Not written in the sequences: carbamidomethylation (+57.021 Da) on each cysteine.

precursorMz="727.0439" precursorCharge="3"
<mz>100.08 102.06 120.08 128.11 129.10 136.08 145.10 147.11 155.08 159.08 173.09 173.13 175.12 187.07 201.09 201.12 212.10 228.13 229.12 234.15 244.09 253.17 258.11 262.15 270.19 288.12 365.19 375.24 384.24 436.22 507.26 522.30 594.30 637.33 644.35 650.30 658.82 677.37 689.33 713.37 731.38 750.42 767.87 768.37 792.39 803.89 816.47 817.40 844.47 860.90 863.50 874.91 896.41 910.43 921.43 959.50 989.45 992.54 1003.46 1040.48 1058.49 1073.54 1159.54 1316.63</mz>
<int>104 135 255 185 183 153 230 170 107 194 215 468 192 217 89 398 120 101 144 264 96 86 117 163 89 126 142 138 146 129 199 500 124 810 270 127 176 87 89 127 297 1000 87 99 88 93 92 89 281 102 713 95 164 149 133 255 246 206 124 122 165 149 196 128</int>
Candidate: LRNPYSIDNNELLDFLSR 99%
Modified residues: none | Molecular formula: C96H151N27O31 | Monoisotopic mass: 2178.1069 Da | Precursor error: +1.3 ppm | Matched intensity: 62% | Bond coverage: 15 of 17 | Protein: Multiple C2 and transmembrane domain-containing protein 2 (MCTP2, Q6DN12) | Protein positions: 832-849 | Organism: Homo sapiens | Stretches of unproven order: L1-R2, P4-Y5
Peaks accounted for: 750.42 = y6 | 637.33 = y5 | 863.50 = y7 | 522.30 = y4 | 173.13 = internal SI-CO | 201.12 = internal SI | 731.38 = b6 | 844.47 = b7 | 644.35 = b5 | 120.08 = imm F | 959.50 = b8 | 992.54 = y8 | 175.12 = y1 | 658.82 = b11(2+) | 262.15 = y2 | 136.08 = imm Y | 1073.54 = b9 | 384.24 = b3 | 229.12 = internal ID | 375.24 = y3 | 102.06 = imm E | 1316.63 = b11 | 650.30 = b11-NH3(2+) | 713.37 = b6-H2O | 594.30 = b10(2+) | 212.10 = internal NP | 244.09 = internal NE | 816.47 = a7 | 270.19 = b2 | 253.17 = b2-NH3

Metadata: Species: Homo sapiens. The enzyme used for digestion was trypsin. For these spectra the fragmentation method was HCD.